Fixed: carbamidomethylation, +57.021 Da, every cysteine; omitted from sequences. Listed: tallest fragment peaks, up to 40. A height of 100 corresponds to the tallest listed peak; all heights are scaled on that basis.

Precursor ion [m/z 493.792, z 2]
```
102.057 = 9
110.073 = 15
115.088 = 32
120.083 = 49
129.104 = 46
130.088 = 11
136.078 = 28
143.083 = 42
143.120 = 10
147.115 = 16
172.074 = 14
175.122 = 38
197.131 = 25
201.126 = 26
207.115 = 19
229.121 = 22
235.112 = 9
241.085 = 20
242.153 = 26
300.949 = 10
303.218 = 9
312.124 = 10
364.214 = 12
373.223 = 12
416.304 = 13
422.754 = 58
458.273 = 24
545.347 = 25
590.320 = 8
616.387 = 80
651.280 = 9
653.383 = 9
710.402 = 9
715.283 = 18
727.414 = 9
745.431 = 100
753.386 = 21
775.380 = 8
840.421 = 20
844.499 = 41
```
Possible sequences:
1. AAVEAEIKR - 99%
PTMs: none
Molecular formula: C42H75N13O14
Calculated monoisotopic mass: 985.5556 Da
Share of listed intensity explained: 60%
Protein: tRNA uridine 5-carboxymethylaminomethyl modification enzyme MnmG (mnmG, A0AAW8RDJ3)
Location: 474-482
Order not fixed by the main ion series: none
Identified fragments: 175.122 is y1; 303.218 is y2; 416.304 is y3; 545.347 is y4; 616.387 is y5; 745.431 is y6; 373.223 is y6²⁺; 844.499 is y7; 422.754 is y7²⁺; 458.273 is y8²⁺; 143.083 is b2; 242.153 is b3; 727.414 is y6-H2O; 364.214 is y6-H2O²⁺; 115.088 is a2; 201.126 is int(VE-CO); 229.121 is int(VE); 102.057 is Imm-E

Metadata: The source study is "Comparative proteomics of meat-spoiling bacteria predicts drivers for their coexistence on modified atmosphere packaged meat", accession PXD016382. Sample details: material: bacterial cells; medium: meat simulation medium; time: exponential growth phase. Proteins were cut into peptides with trypsin. Spectra from Q Exactive HF-X, fragmentation method HCD.